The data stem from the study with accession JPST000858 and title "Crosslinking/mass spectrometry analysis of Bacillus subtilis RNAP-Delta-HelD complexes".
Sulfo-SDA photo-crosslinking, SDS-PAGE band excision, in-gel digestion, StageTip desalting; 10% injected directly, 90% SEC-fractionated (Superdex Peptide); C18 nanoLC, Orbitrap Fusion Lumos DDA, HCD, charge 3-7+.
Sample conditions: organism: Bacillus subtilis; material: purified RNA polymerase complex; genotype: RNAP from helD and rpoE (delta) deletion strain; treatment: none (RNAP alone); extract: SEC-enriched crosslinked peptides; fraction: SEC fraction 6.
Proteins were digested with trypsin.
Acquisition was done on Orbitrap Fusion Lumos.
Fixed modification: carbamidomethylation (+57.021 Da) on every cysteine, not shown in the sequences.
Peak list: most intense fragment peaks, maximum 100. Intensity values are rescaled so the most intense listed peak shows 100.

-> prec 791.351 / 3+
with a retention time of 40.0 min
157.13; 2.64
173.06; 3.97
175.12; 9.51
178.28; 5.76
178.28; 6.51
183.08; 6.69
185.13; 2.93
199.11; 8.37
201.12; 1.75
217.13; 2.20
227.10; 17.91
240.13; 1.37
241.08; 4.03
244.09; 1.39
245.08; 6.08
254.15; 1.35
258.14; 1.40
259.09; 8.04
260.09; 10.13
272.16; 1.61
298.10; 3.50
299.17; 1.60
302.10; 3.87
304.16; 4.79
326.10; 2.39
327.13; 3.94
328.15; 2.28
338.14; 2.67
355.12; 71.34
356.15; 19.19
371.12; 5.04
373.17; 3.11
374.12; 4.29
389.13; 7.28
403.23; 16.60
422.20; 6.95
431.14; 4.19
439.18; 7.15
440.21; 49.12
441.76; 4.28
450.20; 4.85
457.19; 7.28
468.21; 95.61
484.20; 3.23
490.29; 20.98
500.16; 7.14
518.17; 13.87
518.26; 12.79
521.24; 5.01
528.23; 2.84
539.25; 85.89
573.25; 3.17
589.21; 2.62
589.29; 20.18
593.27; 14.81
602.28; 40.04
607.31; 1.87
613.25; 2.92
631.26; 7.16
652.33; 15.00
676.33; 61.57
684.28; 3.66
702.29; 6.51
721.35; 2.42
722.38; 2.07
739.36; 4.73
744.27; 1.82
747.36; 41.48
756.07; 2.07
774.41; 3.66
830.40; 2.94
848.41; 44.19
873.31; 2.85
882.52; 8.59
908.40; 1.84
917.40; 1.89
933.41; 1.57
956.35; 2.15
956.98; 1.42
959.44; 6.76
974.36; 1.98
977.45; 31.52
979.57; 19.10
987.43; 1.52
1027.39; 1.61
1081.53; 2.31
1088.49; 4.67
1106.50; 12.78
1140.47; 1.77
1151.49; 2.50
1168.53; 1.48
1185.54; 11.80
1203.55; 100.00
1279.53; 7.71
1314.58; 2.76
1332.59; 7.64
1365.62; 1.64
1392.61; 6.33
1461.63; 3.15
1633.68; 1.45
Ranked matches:
#1 [Gln->pyro-Glu]-QADGLALSGDEEPEETASADVER (high)
Matched intensity: 83%; Cleavages seen: 20 of 22; Precursor neutral mass: 2371.031 Da; Residues the ladder does not order: Q1-A2, G9-D10
Peak identities: y1 = 175.12, y2 = 304.16, y3 = 403.23, y4 = 518.26, y5 = 589.29, y6 = 676.33, y7 = 747.36, y8 = 848.41, y9 = 977.45, y10 = 1106.50, y11 = 1203.55, y11++ = 602.28, y12 = 1332.59, y13 = 1461.63, y15 = 1633.68, y17++ = 917.40, b2 = 183.08, b3 = 298.10, b4 = 355.12, b5 = 468.21, b6 = 539.25, b7 = 652.33, b8 = 739.36, y8-H2O = 830.40, y9-H2O = 959.44, y10-H2O = 1088.49, y11-H2O = 1185.54, y11-H2O++ = 593.27, y12-H2O = 1314.58, y17-H2O++ = 908.40, b5-H2O = 450.20, b6-H2O = 521.24, b8-H2O = 721.35, b12-H2O = 1151.49, a4 = 327.13, a5 = 440.21, internal-LA-CO = 157.13, internal-DG = 173.06, internal-LA = 185.13, internal-EP-CO = 199.11, internal-LS = 201.12, internal-EP = 227.10, internal-LSG-H2O = 240.13, internal-EE-H2O = 241.08, internal-ADG = 244.09, internal-DE = 245.08, internal-ALS-H2O = 254.15, internal-LSG = 258.14, internal-EE = 259.09, internal-SGD = 260.09, internal-ALS = 272.16, internal-GDE = 302.10, internal-EEP-H2O = 338.14, internal-EEP = 356.15, internal-LSGD = 373.17, internal-DEE = 374.12, internal-SGDE = 389.13, internal-GDEE = 431.14, internal-PEET = 457.19, internal-PEETA = 528.23